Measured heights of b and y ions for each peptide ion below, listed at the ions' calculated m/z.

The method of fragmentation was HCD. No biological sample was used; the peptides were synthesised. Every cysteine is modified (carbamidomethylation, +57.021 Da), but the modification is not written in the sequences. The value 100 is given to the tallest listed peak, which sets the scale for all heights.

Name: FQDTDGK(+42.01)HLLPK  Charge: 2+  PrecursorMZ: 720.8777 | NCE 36
picco 147.113: 29 "y1"
picco 244.166: 100 "y2"
picco 276.134: 29 "b2"
picco 357.250: 11 "y3"
picco 391.161: 11 "b3"
picco 417.763: 4 "y7++"
picco 470.334: 3 "y4"
picco 607.393: 9 "y5"
picco 664.257: 2 "b6"
picco 834.363: 3 "b7"
picco 834.520: 11 "y7"
picco 949.547: 4 "y8"
picco 971.422: 17 "b8"
picco 1050.594: 10 "y9"
picco 1084.506: 17 "b9"
picco 1165.621: 19 "y10"
picco 1197.590: 8 "b10"

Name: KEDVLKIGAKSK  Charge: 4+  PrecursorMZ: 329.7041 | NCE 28
picco 147.113: 25 "y1"
picco 217.142: 6 "y4++"
picco 234.145: 53 "y2"
picco 245.653: 14 "y5++"
picco 258.145: 6 "b2"
picco 282.192: 6 "y8+++"
picco 302.195: 19 "y6++"
picco 315.215: 14 "y9+++"
picco 353.557: 3 "y10+++"
picco 362.240: 17 "y3"
picco 366.242: 61 "y7++"
picco 373.172: 31 "b3"
picco 390.568: 36 "b11+++"
picco 422.784: 44 "y8++"
picco 433.277: 11 "y4"
picco 472.240: 11 "b4"
picco 490.298: 100 "y5"
picco 529.832: 8 "y10++"
picco 603.382: 64 "y6"
picco 731.477: 8 "y7"

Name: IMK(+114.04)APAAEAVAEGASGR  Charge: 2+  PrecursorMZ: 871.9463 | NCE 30
picco 175.119: 2 "y1"
picco 245.132: 3 "b2"
picco 447.231: 7 "y5"
picco 487.270: 16 "b3"
picco 558.307: 16 "b4"
picco 576.274: 4 "y6"
picco 593.297: 7 "y13++"
picco 647.311: 8 "y7"
picco 746.379: 5 "y8"
picco 749.884: 4 "y15++"
picco 815.404: 2 "y16++"
picco 817.416: 9 "y9"
picco 946.459: 8 "y10"
picco 1017.496: 7 "y11"
picco 1088.533: 5 "y12"
picco 1185.586: 100 "y13"
picco 1256.623: 27 "y14"